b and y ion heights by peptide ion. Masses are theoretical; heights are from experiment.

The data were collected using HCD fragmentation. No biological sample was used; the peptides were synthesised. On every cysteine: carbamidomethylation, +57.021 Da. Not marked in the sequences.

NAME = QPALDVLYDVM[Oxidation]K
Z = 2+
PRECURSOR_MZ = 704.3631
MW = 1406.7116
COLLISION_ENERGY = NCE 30
- mz:147.11 y:34.38 ion:y(1)
- mz:294.15 y:40.99 ion:y(2)
- mz:297.16 y:5.89 ion:b(3)
- mz:393.22 y:45.58 ion:y(3)
- mz:508.24 y:100.00 ion:y(4)
- mz:640.33 y:2.02 ion:y(11) 2+
- mz:671.31 y:58.89 ion:y(5)
- mz:784.39 y:62.94 ion:y(6)
- mz:883.46 y:40.53 ion:y(7)
- mz:998.49 y:76.22 ion:y(8)
- mz:1015.51 y:11.99 ion:b(9)
- mz:1111.57 y:12.78 ion:y(9)
- mz:1182.61 y:13.32 ion:y(10)

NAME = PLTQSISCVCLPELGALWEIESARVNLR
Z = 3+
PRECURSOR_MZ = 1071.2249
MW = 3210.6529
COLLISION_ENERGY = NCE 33
- mz:175.12 y:16.41 ion:y(1)
- mz:211.14 y:34.38 ion:b(2)
- mz:312.19 y:23.50 ion:b(3)
- mz:408.25 y:3.39 ion:y(7) 2+
- mz:440.25 y:18.64 ion:b(4)
- mz:527.28 y:15.69 ion:b(5)
- mz:640.37 y:4.57 ion:b(6)
- mz:727.40 y:4.42 ion:b(7)
- mz:807.44 y:8.29 ion:y(14) 2+
- mz:815.48 y:7.12 ion:y(7)
- mz:863.98 y:14.18 ion:y(15) 2+
- mz:928.50 y:3.26 ion:y(16) 2+
- mz:977.03 y:71.34 ion:y(17) 2+
- mz:986.50 y:4.57 ion:b(9)
- mz:1033.57 y:23.45 ion:y(18) 2+
- mz:1057.61 y:4.05 ion:y(9)
- mz:1113.59 y:62.11 ion:y(19) 2+
- mz:1163.12 y:24.37 ion:y(20) 2+
- mz:1243.14 y:35.13 ion:y(21) 2+
- mz:1286.65 y:100.00 ion:y(22) 2+
- mz:1343.20 y:29.22 ion:y(23) 2+
- mz:1386.71 y:38.28 ion:y(24) 2+
- mz:1450.74 y:16.49 ion:y(25) 2+
- mz:1501.27 y:12.85 ion:y(26) 2+
- mz:1557.81 y:5.21 ion:y(27) 2+

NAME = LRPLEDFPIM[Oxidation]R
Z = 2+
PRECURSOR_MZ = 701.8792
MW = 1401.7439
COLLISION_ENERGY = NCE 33
- mz:175.12 y:21.95 ion:y(1)
- mz:270.19 y:41.28 ion:b(2)
- mz:322.15 y:0.95 ion:y(2)
- mz:340.18 y:2.54 ion:y(5) 2+
- mz:436.24 y:2.13 ion:b(7) 2+
- mz:480.33 y:1.48 ion:b(4)
- mz:484.76 y:5.23 ion:b(8) 2+
- mz:532.29 y:5.13 ion:y(4)
- mz:567.29 y:11.00 ion:y(9) 2+
- mz:609.37 y:7.83 ion:b(5)
- mz:645.34 y:1.86 ion:y(10) 2+
- mz:679.36 y:42.50 ion:y(5)
- mz:724.40 y:100.00 ion:b(6)
- mz:794.39 y:5.00 ion:y(6)
- mz:871.47 y:16.08 ion:b(7)
- mz:923.43 y:3.22 ion:y(7)
- mz:1036.51 y:0.88 ion:y(8)
- mz:1081.60 y:9.17 ion:b(9)
- mz:1133.57 y:21.58 ion:y(9)
- mz:1228.64 y:4.21 ion:b(10)

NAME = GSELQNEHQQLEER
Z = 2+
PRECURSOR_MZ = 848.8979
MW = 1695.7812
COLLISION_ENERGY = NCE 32
- mz:145.06 y:13.60 ion:b(2)
- mz:175.12 y:38.75 ion:y(1)
- mz:274.10 y:59.77 ion:b(3)
- mz:304.16 y:60.55 ion:y(2)
- mz:387.19 y:30.47 ion:b(4)
- mz:433.20 y:38.55 ion:y(3)
- mz:470.24 y:12.07 ion:y(7) 2+
- mz:515.25 y:8.06 ion:b(5)
- mz:546.29 y:32.98 ion:y(4)
- mz:591.78 y:17.33 ion:y(9) 2+
- mz:629.29 y:5.14 ion:b(6)
- mz:655.81 y:18.99 ion:y(10) 2+
- mz:674.35 y:47.27 ion:y(5)
- mz:712.35 y:51.90 ion:y(11) 2+
- mz:758.33 y:8.12 ion:b(7)
- mz:776.87 y:14.84 ion:y(12) 2+
- mz:802.41 y:70.51 ion:y(6)
- mz:820.39 y:8.07 ion:y(13) 2+
- mz:895.39 y:25.02 ion:b(8)
- mz:939.46 y:100.00 ion:y(7)
- mz:1023.45 y:14.06 ion:b(9)
- mz:1068.51 y:45.46 ion:y(8)
- mz:1151.51 y:14.72 ion:b(10)
- mz:1182.55 y:87.99 ion:y(9)
- mz:1264.59 y:9.16 ion:b(11)
- mz:1310.61 y:40.26 ion:y(10)
- mz:1393.63 y:12.67 ion:b(12)
- mz:1423.69 y:7.96 ion:y(11)
- mz:1522.68 y:7.89 ion:b(13)

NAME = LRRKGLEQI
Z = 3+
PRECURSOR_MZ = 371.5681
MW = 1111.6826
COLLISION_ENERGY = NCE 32
- mz:132.10 y:18.93 ion:y(1)
- mz:213.65 y:0.83 ion:b(3) 2+
- mz:277.70 y:2.93 ion:b(4) 2+
- mz:306.21 y:8.57 ion:b(5) 2+
- mz:362.75 y:16.28 ion:b(6) 2+
- mz:426.29 y:3.16 ion:b(3)
- mz:427.27 y:100.00 ion:b(7) 2+
- mz:491.30 y:60.45 ion:b(8) 2+
- mz:500.31 y:2.16 ion:y(8) 2+
- mz:554.39 y:0.65 ion:b(4)
- mz:611.41 y:1.56 ion:b(5)
- mz:853.54 y:1.90 ion:b(7)

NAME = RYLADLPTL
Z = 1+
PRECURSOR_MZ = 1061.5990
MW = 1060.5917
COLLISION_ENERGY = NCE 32
- mz:320.17 y:1.61 ion:b(2)
- mz:330.20 y:5.18 ion:y(3)
- mz:433.26 y:2.08 ion:b(3)
- mz:504.29 y:2.99 ion:b(4)
- mz:619.32 y:100.00 ion:b(5)
- mz:732.40 y:12.56 ion:b(6)
- mz:930.50 y:2.11 ion:b(8)

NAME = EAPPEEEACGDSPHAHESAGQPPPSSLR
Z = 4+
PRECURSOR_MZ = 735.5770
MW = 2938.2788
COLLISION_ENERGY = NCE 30
- mz:175.12 y:0.84 ion:y(1)
- mz:201.09 y:5.95 ion:b(2)
- mz:280.16 y:2.43 ion:y(5) 2+
- mz:298.14 y:0.66 ion:b(3)
- mz:328.69 y:28.49 ion:y(6) 2+
- mz:377.22 y:100.00 ion:y(7) 2+
- mz:462.27 y:2.12 ion:y(4)
- mz:559.32 y:26.49 ion:y(5)
- mz:653.28 y:4.23 ion:b(6)
- mz:656.37 y:50.59 ion:y(6)
- mz:753.43 y:86.08 ion:y(7)
- mz:834.42 y:2.81 ion:y(16) 2+
- mz:853.36 y:2.31 ion:b(8)
- mz:877.93 y:2.88 ion:y(17) 2+
- mz:881.39 y:11.17 ion:y(25) 3+
- mz:913.74 y:13.67 ion:y(26) 3+
- mz:963.96 y:3.28 ion:y(19) 2+
- mz:1029.91 y:2.35 ion:b(20) 2+
- mz:1043.97 y:3.04 ion:y(20) 2+
- mz:1079.49 y:2.14 ion:y(21) 2+
- mz:1093.94 y:2.71 ion:b(21) 2+
- mz:1096.57 y:1.93 ion:y(11)
- mz:1208.53 y:2.15 ion:y(23) 2+
- mz:1225.62 y:1.22 ion:y(12)

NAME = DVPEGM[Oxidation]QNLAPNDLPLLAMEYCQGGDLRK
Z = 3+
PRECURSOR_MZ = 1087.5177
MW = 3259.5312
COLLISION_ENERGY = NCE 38
- mz:147.11 y:5.07 ion:y(1)
- mz:215.10 y:4.06 ion:b(2)
- mz:303.21 y:6.98 ion:y(2)
- mz:312.16 y:4.05 ion:b(3)
- mz:416.30 y:100.00 ion:y(3)
- mz:467.23 y:8.63 ion:y(8) 2+
- mz:531.32 y:9.23 ion:y(4)
- mz:588.35 y:4.93 ion:y(5)
- mz:645.37 y:23.69 ion:y(6)
- mz:773.43 y:16.30 ion:y(7)
- mz:875.93 y:10.47 ion:y(15) 2+
- mz:933.46 y:29.61 ion:y(8)
- mz:1096.52 y:44.09 ion:y(9)
- mz:1225.56 y:34.91 ion:y(10)
- mz:1356.60 y:41.65 ion:y(11)
- mz:1427.64 y:56.49 ion:y(12)
- mz:1540.72 y:21.73 ion:y(13)
- mz:1653.81 y:7.03 ion:y(14)
- mz:1750.86 y:43.36 ion:y(15)
- mz:1863.95 y:5.87 ion:y(16)

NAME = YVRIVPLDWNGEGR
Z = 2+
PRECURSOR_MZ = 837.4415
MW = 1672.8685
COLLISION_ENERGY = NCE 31
- mz:175.12 y:8.59 ion:y(1)
- mz:232.14 y:26.59 ion:y(2)
- mz:263.14 y:5.28 ion:b(2)
- mz:418.20 y:1.78 ion:y(4)
- mz:419.24 y:15.09 ion:b(3)
- mz:532.25 y:1.29 ion:y(5)
- mz:532.32 y:4.07 ion:b(4)
- mz:631.39 y:20.32 ion:b(5)
- mz:657.35 y:1.15 ion:b(11) 2+
- mz:706.38 y:5.93 ion:y(12) 2+
- mz:718.33 y:100.00 ion:y(6)
- mz:833.35 y:4.50 ion:y(7)
- mz:841.53 y:3.80 ion:b(7)
- mz:946.44 y:1.01 ion:y(8)
- mz:956.56 y:94.53 ion:b(8)
- mz:1043.49 y:41.87 ion:y(9)
- mz:1255.64 y:15.15 ion:y(11)
- mz:1256.68 y:8.04 ion:b(10)
- mz:1442.74 y:13.23 ion:b(12)
- mz:1499.76 y:1.32 ion:b(13)

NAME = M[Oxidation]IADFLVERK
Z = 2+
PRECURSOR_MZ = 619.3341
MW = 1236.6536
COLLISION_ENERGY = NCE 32
- mz:147.11 y:4.54 ion:y(1)
- mz:261.13 y:29.74 ion:b(2)
- mz:303.21 y:11.30 ion:y(2)
- mz:332.16 y:22.73 ion:b(3)
- mz:396.24 y:3.93 ion:y(6) 2+
- mz:432.26 y:12.21 ion:y(3)
- mz:447.19 y:11.07 ion:b(4)
- mz:453.76 y:2.34 ion:y(7) 2+
- mz:489.27 y:8.80 ion:y(8) 2+
- mz:531.32 y:18.70 ion:y(4)
- mz:545.82 y:2.85 ion:y(9) 2+
- mz:594.26 y:4.39 ion:b(5)
- mz:644.41 y:23.16 ion:y(5)
- mz:707.34 y:1.59 ion:b(6)
- mz:791.48 y:42.60 ion:y(6)
- mz:806.41 y:0.98 ion:b(7)
- mz:906.50 y:44.80 ion:y(7)
- mz:977.54 y:100.00 ion:y(8)
- mz:1090.63 y:7.79 ion:y(9)

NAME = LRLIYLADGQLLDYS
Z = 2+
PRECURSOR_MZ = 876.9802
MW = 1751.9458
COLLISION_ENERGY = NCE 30
- mz:106.05 y:1.65 ion:y(1)
- mz:269.11 y:72.71 ion:y(2)
- mz:270.19 y:12.92 ion:b(2)
- mz:383.28 y:10.60 ion:b(3)
- mz:384.14 y:8.76 ion:y(3)
- mz:422.28 y:5.74 ion:b(7) 2+
- mz:479.79 y:11.20 ion:b(8) 2+
- mz:496.36 y:56.05 ion:b(4)
- mz:497.22 y:6.84 ion:y(4)
- mz:508.30 y:12.18 ion:b(9) 2+
- mz:572.33 y:40.21 ion:b(10) 2+
- mz:610.31 y:5.07 ion:y(5)
- mz:628.87 y:31.03 ion:b(11) 2+
- mz:659.42 y:45.85 ion:b(5)
- mz:742.93 y:5.20 ion:b(13) 2+
- mz:772.51 y:63.67 ion:b(6)
- mz:843.55 y:63.33 ion:b(7)
- mz:958.57 y:53.32 ion:b(8)
- mz:1015.59 y:14.66 ion:b(9)
- mz:1143.65 y:100.00 ion:b(10)
- mz:1256.74 y:50.44 ion:b(11)
- mz:1369.82 y:26.95 ion:b(12)
- mz:1484.85 y:46.04 ion:b(13)

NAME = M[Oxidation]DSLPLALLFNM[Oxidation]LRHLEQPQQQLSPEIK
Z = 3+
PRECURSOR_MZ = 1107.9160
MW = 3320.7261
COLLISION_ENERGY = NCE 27
- mz:147.11 y:7.28 ion:y(1)
- mz:260.20 y:19.78 ion:y(2)
- mz:263.07 y:100.00 ion:b(2)
- mz:350.10 y:71.04 ion:b(3)
- mz:463.19 y:28.12 ion:b(4)
- mz:486.29 y:36.35 ion:y(4)
- mz:573.32 y:17.60 ion:y(5)
- mz:744.36 y:11.54 ion:b(7)
- mz:857.44 y:16.20 ion:b(8)
- mz:1167.64 y:25.85 ion:y(10)
- mz:1289.69 y:22.84 ion:y(21) 2+
- mz:1430.28 y:66.46 ion:y(24) 2+